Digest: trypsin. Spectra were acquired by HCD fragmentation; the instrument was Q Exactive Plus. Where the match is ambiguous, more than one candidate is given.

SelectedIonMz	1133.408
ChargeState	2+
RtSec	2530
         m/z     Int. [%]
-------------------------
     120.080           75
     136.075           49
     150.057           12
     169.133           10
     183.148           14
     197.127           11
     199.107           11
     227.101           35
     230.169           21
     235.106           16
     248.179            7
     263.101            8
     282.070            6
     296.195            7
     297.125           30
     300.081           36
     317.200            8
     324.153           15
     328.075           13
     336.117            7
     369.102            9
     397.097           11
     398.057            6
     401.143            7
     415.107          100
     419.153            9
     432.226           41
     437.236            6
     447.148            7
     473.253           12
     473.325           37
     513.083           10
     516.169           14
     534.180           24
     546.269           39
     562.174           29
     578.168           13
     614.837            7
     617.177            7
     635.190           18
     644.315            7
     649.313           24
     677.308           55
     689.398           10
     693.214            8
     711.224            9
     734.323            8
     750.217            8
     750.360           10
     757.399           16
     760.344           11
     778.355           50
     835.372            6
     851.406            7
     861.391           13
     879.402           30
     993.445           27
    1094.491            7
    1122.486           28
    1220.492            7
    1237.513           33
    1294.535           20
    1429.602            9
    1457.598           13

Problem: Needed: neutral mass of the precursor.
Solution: Result 2264.801 Da; calc: (m/z − 1.00728) × 2.

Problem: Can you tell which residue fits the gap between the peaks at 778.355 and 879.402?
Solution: Delta = 101.047; match: threonine (T) (residue mass 101.048).

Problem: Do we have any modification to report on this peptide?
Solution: Yes. On the peptide: a TMT 6/10/11-plex tag on the N-terminus and phosphorylation on S13.

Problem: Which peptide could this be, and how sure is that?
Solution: (tmt)-SDNMTTNEDGYDS(ph)DDFM
Estimated confidence: 0.99

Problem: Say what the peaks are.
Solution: imm. F at 120.080; b4 at 677.308; b5 at 778.355; imm. Y at 136.075; b2 at 432.226; b3 at 546.269; b9 at 1237.513; b6 at 879.402; y2 at 297.125; b8 at 1122.486; b7 at 993.445; a4 at 649.313; whole tag at 230.169; b10 at 1294.535; int(DF-CO) at 235.106; b6-H2O at 861.391; b11 at 1457.598; y1 at 150.057; b5-H2O at 760.344; a5 at 750.360; int(DS(ph)DD) at 513.083; a11 at 1429.602; y6-H3PO4 at 711.224; b1 at 317.200; int(DF) at 263.101; a8 at 1094.491; a6 at 851.406; int(DGY) at 336.117; b9-NH3 at 1220.492; int(DS(ph)D) at 398.057

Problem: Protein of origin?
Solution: Coiled-coil domain-containing protein 25 (ccdc25, Q7T312), residues 191 to 207.

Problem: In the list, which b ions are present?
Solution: b1, b2, b3, b4, b5, b6, b7, b8, b9, b10 and b11.

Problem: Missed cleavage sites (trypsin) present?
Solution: None were missed.

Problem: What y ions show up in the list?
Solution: y1 and y2.